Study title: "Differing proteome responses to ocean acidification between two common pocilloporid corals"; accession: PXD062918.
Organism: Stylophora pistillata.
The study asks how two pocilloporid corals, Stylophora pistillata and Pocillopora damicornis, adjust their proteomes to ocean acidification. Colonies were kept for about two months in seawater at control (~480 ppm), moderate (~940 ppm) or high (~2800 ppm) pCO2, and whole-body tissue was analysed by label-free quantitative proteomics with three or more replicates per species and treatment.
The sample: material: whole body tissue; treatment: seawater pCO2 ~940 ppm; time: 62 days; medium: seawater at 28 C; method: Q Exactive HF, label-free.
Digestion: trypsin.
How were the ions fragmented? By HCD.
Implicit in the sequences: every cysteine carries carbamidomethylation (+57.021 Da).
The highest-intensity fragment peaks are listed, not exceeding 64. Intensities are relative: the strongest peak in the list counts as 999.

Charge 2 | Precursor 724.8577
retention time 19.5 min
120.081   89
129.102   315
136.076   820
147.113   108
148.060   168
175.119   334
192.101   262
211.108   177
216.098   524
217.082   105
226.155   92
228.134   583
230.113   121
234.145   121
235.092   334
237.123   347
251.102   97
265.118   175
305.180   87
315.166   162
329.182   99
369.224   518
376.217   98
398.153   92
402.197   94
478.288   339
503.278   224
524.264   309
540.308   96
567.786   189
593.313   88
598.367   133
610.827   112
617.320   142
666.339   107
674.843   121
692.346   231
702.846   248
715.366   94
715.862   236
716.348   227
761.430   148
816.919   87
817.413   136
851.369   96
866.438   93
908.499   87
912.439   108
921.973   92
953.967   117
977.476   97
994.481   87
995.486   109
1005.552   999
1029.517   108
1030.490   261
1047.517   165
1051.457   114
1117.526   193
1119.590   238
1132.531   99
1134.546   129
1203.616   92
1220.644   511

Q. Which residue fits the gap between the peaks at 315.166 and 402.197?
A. It works out to 87.031, which fits serine (S) (residue mass 87.032).

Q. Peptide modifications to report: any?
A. No modification to report.

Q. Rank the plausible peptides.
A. TNVSPEVEDRFR 0.98

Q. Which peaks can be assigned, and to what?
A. b2 = 216.10 | y3 = 478.29 | y1 = 175.12 | y8++ = 524.26 | y8-NH3 = 1030.49 | p-H2O++ = 715.86 | p-NH3++ = 716.35 | y9-NH3 = 1117.53 | y9++ = 567.79 | y8 = 1047.52 | b3 = 315.17 | y10++ = 617.32 | y9 = 1134.55 | y8-H2O = 1029.52 | b4 = 402.20 | F immonium = 120.08 | y4 = 593.31